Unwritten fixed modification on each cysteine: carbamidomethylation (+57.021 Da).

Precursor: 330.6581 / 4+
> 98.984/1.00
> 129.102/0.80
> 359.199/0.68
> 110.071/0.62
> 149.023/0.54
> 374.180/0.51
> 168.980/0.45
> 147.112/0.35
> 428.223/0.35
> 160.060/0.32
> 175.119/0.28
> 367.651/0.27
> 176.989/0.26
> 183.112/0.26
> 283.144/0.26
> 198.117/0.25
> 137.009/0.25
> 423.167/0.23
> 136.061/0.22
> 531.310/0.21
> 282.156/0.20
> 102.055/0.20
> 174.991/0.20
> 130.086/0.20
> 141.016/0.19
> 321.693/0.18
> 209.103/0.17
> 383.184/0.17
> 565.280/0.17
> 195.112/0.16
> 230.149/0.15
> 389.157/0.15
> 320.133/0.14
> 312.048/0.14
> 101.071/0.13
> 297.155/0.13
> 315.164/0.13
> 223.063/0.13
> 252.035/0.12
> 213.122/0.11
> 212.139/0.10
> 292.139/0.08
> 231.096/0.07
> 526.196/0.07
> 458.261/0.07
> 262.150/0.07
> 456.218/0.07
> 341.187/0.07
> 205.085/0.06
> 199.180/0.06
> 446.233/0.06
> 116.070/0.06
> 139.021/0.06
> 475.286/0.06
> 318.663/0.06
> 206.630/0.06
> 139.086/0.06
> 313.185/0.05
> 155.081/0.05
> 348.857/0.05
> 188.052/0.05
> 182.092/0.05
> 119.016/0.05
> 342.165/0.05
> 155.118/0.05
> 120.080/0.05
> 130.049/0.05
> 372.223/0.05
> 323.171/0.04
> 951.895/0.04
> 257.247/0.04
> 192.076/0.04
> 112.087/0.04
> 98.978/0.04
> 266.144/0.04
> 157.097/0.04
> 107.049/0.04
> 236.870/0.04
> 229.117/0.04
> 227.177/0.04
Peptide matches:
1) KTEVQAHS(ph)PSR (prob. 0.95)
PTMs: phosphorylation on S8
Elemental formula: C51H87N18O21P
Precursor error: +0.2 ppm
Explained intensity: 24%
Bond coverage: 6 of 10
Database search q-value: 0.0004
Order not shown by the fragments: K1-T2, E3-V4, A6-H7, S8-P9
Peak identities: 101.071 Imm-Q; 102.055 Imm-E; 110.071 Imm-H; 112.087 Imm-R-NH3; 175.119 y1; 212.139 b2-H2O; 213.122 b2-NH3; 230.149 b2; 262.150 y2; 283.144 y5-H3PO4^2; 318.663 y6-H3PO4^2; 342.165 b3-NH3; 367.651 y6^2; 423.167 y7-NH3^2; 428.223 y4-H3PO4; 458.261 b4; 526.196 y4; 565.280 y5-H3PO4

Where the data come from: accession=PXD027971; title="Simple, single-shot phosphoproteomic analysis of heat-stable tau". Species listed for the study: Macaca mulatta and Rattus norvegicus. Sample conditions: material: dorsolateral prefrontal cortex; time: 25.3 years of age; age group: aged; extract: heat-stable fraction, TiO2 phosphopeptide enrichment. Peptides were produced with trypsin as the protease. The instrument used was Q Exactive.